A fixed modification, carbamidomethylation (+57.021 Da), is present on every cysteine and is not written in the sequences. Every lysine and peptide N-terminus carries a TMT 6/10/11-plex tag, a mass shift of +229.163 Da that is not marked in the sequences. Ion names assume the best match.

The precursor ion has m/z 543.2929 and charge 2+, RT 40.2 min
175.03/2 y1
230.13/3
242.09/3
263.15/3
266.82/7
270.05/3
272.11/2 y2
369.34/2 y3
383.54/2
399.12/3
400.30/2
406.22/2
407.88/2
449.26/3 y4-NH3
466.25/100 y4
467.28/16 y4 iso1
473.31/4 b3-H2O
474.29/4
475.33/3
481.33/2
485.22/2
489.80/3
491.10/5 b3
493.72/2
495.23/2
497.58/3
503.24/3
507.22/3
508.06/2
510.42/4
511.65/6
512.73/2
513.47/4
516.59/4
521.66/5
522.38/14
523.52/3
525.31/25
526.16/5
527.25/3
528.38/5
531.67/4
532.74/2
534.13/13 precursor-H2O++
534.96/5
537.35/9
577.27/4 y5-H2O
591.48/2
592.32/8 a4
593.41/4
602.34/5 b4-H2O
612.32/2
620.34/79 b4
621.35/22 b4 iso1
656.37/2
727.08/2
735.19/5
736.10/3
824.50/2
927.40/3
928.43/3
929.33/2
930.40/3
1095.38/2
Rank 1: SSSEPPPR
Certainty: 99%
Could also be: none close
Explained intensity: 57%
Cleavages seen: 5 of 7
Protein match: Histone-lysine N-methyltransferase 2A (KMT2A, Q03164)
Neutral mass: 1084.571 Da
Residues the ladder does not order: S1-S3

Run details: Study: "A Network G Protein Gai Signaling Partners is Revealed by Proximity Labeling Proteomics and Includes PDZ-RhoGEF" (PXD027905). Taxonomy: Homo sapiens. Proteins were subjected to digestion with trypsin. The fragmentation method was CID, and the measurements were made on Orbitrap Fusion. The fragment scans are low resolution (about ±0.5 m/z).